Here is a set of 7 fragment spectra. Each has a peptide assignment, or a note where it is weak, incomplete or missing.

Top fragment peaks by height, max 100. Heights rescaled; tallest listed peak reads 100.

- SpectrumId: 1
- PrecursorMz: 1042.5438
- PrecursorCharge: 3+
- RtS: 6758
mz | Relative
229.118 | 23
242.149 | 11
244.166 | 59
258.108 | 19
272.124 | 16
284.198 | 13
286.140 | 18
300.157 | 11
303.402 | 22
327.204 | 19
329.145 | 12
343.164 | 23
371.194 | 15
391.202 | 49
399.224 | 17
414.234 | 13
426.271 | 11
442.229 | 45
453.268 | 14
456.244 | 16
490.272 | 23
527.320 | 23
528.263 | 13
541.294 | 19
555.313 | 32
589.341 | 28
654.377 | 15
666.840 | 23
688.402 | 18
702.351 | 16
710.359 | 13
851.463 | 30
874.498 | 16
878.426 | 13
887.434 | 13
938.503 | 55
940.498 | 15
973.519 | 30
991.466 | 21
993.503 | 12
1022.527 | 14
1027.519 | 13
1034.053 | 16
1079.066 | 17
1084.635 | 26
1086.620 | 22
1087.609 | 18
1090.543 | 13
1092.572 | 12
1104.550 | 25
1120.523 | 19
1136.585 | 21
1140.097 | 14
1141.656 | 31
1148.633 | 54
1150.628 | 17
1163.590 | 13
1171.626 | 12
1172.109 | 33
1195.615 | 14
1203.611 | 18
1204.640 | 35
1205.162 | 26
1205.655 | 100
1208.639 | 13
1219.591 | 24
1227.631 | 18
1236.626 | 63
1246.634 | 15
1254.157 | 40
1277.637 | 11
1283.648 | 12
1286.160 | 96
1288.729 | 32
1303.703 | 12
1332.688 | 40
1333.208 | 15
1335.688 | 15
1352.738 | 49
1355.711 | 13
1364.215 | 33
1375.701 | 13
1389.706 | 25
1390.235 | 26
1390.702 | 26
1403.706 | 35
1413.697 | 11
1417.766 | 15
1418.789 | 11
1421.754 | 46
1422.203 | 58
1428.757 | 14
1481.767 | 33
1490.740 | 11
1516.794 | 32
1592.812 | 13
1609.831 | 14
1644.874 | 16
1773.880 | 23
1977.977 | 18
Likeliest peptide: GLIDGVVEADLVEALQEFGPISYVVVM[Oxidation]PK, carrying a sodium ion in place of a proton (+21.982 Da) at an undetermined site (0.90)
What each peak is: y11 (1205.655); y23^2 (1286.160); y22^2 (1236.626); y2 (244.166); y8 (938.503); y10 (1148.633); y3 (391.202); y12 (1352.738); internal-EALQ (442.229); y23-CH4SO^2 (1254.157); b13 (1332.688); b14 (1403.706); y13 (1481.767); y21^2 (1172.109); y25^2 (1364.215); b15 (1516.794); b6 (555.313); y12-CH4SO (1288.729); y11-CH4SO (1141.656); y7 (851.463); y5 (589.341); y10-CH4SO (1084.635); b11 (1104.550); y4 (490.272); a6 (527.320); internal-ID (229.118); b17 (1773.880); y20^2 (1136.585); b10 (991.466); internal-QE (258.108); y3-CH4SO (327.204); b12 (1203.611); y22-H2O^2 (1227.631); y6 (688.402); internal-IDG (286.140); b19 (1977.977); b4 (399.224); b16 (1644.874); b5 (456.244); internal-DGV (272.124); y24^2 (1335.688); b7 (654.377); y13-CH4SO (1417.766); internal-LQE (371.194); y21-CH4SO^2 (1140.097); y14 (1609.831); y21-NH3^2 (1163.590); a14 (1375.701); b3 (284.198); y14-NH3 (1592.812); y25-NH3^2 (1355.711); y23-NH3^2 (1277.637); internal-VEA (300.157); internal-LQ (242.149); y4-CH4SO (426.271)

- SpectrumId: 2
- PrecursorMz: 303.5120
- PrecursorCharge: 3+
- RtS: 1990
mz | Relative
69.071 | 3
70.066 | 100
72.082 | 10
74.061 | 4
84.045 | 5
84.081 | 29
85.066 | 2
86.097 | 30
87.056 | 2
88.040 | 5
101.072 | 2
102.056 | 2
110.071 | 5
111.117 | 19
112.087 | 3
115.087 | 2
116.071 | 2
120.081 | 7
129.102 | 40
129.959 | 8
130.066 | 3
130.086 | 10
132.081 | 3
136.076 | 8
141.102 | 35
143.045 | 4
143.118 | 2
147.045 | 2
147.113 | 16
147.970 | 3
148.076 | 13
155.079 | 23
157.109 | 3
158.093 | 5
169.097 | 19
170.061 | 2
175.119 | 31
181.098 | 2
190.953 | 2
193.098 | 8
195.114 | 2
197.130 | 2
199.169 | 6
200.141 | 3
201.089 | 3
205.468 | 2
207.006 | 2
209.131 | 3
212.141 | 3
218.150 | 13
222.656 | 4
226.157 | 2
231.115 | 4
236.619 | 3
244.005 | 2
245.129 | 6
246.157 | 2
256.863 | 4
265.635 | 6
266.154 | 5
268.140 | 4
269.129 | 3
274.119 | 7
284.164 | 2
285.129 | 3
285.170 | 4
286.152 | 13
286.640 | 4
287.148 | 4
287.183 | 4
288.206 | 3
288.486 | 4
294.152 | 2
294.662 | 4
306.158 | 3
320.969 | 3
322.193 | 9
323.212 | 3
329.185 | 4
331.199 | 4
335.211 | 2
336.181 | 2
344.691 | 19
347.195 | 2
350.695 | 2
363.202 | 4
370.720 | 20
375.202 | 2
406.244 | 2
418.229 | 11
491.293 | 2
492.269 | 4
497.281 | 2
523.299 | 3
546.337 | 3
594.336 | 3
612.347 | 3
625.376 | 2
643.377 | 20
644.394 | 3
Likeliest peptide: PAPPKAEAK (0.99)
What each peak is: immonium P (70.066); y1-H2O (129.102); a2 (141.102); immonium K-NH3 (84.081); y6 (643.377); y7^2 (370.720); b2 (169.097); y1 (147.113); y2 (218.150); y4 (418.229); y1-NH3 (130.086); y6^2 (322.193); immonium E-H2O (84.045); b3 (266.154); b4 (363.202); y1^2 (74.061); y3-H2O (329.185); y2-H2O (200.141); immonium E (102.056); y6-H2O (625.376); b5 (491.293); y8^2 (406.244); a4 (335.211); y3 (347.195); b5^2 (246.157)

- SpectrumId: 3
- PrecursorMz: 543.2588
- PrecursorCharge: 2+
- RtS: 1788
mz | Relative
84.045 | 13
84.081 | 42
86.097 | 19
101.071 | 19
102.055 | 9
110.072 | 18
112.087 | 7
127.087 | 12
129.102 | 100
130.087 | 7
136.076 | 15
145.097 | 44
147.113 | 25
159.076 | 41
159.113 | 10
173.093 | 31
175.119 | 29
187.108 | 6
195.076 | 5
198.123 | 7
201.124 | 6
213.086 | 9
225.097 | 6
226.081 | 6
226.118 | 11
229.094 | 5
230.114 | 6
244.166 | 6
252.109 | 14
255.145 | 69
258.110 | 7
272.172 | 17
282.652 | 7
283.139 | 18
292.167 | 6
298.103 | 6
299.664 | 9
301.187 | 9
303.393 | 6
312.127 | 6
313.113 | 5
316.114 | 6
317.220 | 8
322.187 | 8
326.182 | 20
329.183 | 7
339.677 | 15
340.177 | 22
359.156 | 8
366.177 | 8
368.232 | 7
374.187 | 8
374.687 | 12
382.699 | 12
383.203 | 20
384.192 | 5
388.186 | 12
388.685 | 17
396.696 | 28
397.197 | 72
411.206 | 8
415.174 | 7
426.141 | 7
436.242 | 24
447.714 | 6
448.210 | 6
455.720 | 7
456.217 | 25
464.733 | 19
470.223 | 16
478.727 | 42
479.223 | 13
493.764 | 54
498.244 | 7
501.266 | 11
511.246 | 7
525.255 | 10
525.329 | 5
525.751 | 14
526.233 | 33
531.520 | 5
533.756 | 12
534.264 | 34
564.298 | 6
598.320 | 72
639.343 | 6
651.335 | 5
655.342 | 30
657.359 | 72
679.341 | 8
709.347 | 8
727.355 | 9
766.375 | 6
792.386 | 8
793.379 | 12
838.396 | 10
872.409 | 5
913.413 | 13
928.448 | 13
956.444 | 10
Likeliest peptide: [Carbamidomethyl]-TAEEPPQEK (0.40)
What each peak is: y1-H2O (129.102); y5 (598.320); immonium K-NH3 (84.081); b1 (159.076); y1 (147.113); immonium Q (101.071); immonium E-H2O (84.045); y4 (501.266); y7-H2O (838.396); immonium E (102.055); y6 (727.355); y5^2 (299.664); y6-H2O (709.347); b3 (359.156); y1-NH3 (130.087); b2 (230.114)

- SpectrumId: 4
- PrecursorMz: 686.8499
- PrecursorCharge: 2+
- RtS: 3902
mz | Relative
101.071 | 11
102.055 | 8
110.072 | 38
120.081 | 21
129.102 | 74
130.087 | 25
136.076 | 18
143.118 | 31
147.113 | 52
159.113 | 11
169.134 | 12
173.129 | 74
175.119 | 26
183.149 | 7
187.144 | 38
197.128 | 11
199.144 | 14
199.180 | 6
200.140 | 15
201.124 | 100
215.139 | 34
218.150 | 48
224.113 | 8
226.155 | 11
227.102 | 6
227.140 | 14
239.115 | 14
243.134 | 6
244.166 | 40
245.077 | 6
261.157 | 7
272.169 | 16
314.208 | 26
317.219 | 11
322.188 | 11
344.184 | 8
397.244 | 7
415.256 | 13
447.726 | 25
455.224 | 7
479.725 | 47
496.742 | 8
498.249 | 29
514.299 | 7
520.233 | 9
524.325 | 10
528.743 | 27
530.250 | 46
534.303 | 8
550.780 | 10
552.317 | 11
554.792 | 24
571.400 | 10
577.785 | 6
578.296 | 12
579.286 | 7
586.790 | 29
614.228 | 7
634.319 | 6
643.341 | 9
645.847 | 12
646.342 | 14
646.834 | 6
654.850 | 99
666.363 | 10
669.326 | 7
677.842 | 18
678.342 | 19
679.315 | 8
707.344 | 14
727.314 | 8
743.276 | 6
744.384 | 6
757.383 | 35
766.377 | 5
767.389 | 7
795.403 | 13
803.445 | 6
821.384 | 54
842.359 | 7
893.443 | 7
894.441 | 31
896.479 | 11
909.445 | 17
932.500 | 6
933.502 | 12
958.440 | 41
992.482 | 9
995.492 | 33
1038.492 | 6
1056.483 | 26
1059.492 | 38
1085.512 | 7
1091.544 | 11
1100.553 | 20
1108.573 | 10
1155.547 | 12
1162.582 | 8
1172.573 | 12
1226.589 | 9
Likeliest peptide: SLLTHNENM[Oxidation]VAK (0.99)
What each peak is: b2 (201.124); p-CH4SO^2 (654.850); a2 (173.129); y1-H2O (129.102); y7 (821.384); y1 (147.113); y2 (218.150); y8^2 (479.725); y9^2 (530.250); y8 (958.440); immonium H (110.072); y9 (1059.492); internal-LT-CO (187.144); y7-CH4SO (757.383); internal-LT (215.139); y9-CH4SO (995.492); y8-CH4SO (894.441); y10^2 (586.790); y9-CH4SO^2 (498.249); b9^2 (528.743); b3 (314.208); b9 (1056.483); y8-CH4SO^2 (447.726); y1-NH3 (130.087); y10-CH4SO^2 (554.792); p-NH3^2 (678.342); p-H2O^2 (677.842); b8 (909.445); y2-H2O (200.140); y6 (707.344); internal-TH (239.115); b4 (415.256); b7 (795.403); y5 (578.296); b10 (1155.547); y10 (1172.573); y3 (317.219); b5 (552.317); b10-CH4SO (1091.544); internal-LT-H2O (197.128); y10-CH4SO (1108.573); b6 (666.363); b9-NH3^2 (520.233); b9-CH4SO (992.482); b11 (1226.589); y11^2 (643.341); b11-CH4SO (1162.582); immonium E (102.055); b5-H2O (534.303); y5-CH4SO (514.299); b4-H2O (397.244); b8^2 (455.224); y10-H2O^2 (577.785)

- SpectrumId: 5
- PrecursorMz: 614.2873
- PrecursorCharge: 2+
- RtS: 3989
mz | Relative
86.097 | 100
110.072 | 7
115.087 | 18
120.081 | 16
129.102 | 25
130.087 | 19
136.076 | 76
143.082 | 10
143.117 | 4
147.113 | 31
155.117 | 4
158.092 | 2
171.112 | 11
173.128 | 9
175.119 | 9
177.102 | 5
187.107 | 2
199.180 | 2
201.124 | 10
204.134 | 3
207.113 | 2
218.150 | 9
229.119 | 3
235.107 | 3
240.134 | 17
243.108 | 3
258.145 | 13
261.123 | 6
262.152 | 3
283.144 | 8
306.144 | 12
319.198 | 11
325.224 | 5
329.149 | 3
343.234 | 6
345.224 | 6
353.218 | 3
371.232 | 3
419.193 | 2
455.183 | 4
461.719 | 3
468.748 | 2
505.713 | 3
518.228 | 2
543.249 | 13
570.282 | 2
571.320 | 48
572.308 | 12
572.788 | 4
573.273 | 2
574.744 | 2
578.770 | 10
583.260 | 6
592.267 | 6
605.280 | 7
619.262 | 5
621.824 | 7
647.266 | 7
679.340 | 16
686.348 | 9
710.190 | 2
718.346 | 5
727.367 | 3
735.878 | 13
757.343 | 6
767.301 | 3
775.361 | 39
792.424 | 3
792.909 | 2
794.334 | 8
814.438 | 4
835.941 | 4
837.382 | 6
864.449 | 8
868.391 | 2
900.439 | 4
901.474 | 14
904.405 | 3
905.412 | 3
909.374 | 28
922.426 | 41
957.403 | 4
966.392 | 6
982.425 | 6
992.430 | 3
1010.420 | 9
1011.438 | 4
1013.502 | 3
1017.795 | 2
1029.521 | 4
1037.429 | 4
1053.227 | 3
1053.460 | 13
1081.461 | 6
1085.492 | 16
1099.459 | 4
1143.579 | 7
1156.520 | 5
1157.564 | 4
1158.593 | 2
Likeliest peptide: AAYFGVYDTAK, carrying a sodium ion in place of a proton (+21.982 Da) at an undetermined site (0.90)
What each peak is: immonium Y (136.076); y8 (922.426); y7 (775.361); y1 (147.113); b8 (909.374); y1-H2O (129.102); y1-NH3 (130.087); a2 (115.087); y9 (1085.492); immonium F (120.081); y9^2 (543.249); a10 (1053.460); b3 (306.144); y3 (319.198); b2 (143.082); y10^2 (578.770); y2-NH3 (201.124); y2 (218.150); b9 (1010.420); p-H2O^2 (605.280); b10 (1081.461); a9 (982.425); y7-H2O (757.343); y10 (1156.520); y6 (718.346); y5 (619.262); internal-AY (235.107); y8-NH3 (905.412); y8-H2O (904.405); y8^2 (461.719); internal-AY-CO (207.113)

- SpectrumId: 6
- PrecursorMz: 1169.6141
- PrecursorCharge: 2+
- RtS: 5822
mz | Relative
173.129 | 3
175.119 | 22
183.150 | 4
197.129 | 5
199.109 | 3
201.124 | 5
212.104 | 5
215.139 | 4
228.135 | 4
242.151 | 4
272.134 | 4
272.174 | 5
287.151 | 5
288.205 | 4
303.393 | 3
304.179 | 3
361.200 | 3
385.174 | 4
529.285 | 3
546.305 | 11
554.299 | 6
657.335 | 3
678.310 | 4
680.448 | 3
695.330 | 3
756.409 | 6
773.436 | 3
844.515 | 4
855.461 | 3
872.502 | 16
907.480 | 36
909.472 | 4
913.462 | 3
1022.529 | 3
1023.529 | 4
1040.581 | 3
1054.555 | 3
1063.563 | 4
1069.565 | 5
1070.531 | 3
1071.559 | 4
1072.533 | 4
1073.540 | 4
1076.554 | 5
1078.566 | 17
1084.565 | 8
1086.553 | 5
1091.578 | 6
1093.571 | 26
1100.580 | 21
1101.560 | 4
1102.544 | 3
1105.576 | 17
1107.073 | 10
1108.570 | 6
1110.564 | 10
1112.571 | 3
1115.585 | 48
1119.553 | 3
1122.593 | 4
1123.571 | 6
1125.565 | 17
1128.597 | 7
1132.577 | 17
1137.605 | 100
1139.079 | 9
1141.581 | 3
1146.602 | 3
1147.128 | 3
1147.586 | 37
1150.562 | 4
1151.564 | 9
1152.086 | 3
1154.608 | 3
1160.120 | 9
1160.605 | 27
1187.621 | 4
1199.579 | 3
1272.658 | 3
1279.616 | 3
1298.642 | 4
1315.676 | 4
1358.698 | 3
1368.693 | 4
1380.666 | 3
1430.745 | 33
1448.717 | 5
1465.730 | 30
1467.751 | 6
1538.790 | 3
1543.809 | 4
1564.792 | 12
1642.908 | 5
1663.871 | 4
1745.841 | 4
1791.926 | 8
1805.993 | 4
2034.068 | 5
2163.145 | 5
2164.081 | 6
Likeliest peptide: FRLEQVVPAFQDLVYGWNR isolated at M+1 (0.99)
What each peak is: y7 (907.480); b12 (1430.745); y12 (1465.730); p-NH3^2 (1160.605); y1 (175.119); b7 (872.502); y13 (1564.792); b4 (546.305); y9 iso1 (1151.564); p-H2O^2 (1160.120); y15 (1791.926); b6-NH3 (756.409); b2-NH3 (287.151); y12-NH3 (1448.717); b14 (1642.908); y17 (2034.068); b18 (2163.145); b18-NH3^2 (1073.540); b13 (1543.809); b15 (1805.993); y2-NH3 (272.134); y5-NH3 (678.310); y14 (1663.871); y11 (1368.693); y9 (1150.562); b2 (304.179); b5-NH3 (657.335); b4-NH3 (529.285); y10-H2O (1279.616); b6 (773.436); b9 (1040.581); b7-NH3 (855.461); y5 (695.330)

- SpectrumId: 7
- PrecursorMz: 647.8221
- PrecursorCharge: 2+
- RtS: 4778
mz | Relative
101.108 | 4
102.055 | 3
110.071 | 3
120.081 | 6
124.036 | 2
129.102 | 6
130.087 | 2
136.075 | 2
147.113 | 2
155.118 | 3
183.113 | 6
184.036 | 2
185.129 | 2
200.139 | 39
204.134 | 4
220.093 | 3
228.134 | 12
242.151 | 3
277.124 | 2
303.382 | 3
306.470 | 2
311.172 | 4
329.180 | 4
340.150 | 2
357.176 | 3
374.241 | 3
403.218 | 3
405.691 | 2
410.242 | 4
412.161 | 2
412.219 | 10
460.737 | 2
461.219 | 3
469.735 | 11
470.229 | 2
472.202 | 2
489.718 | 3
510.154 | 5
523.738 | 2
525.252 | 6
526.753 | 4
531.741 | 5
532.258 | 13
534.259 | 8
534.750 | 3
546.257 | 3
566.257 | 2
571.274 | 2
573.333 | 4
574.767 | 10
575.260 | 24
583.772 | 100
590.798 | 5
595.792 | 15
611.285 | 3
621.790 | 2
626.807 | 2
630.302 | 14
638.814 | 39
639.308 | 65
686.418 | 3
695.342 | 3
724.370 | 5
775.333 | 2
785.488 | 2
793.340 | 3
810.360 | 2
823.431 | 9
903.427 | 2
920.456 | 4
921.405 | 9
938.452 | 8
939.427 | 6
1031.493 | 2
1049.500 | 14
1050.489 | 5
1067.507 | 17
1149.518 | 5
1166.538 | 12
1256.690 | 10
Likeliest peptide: no peptide assigned

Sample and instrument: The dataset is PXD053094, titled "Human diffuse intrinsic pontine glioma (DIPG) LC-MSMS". The sample was prepared from Homo sapiens. The study examines how H3.3K27M oncohistones drive CREB5/ID1 expression to sustain stem-like states in diffuse intrinsic pontine glioma cells, and how CREB5 cooperates with BRG1. Flag-tag immunoprecipitation coupled with mass spectrometry was used to identify interaction partners of a Flag-tagged bait, compared with an empty-vector control. Sample conditions: material: anti-Flag immunoprecipitate from whole-cell lysate; extract: Flag affinity pull-down, SDS-PAGE gel bands. The protein sample was treated with trypsin for digestion. Mass spectrometer Q Exactive HF, fragmentation HCD.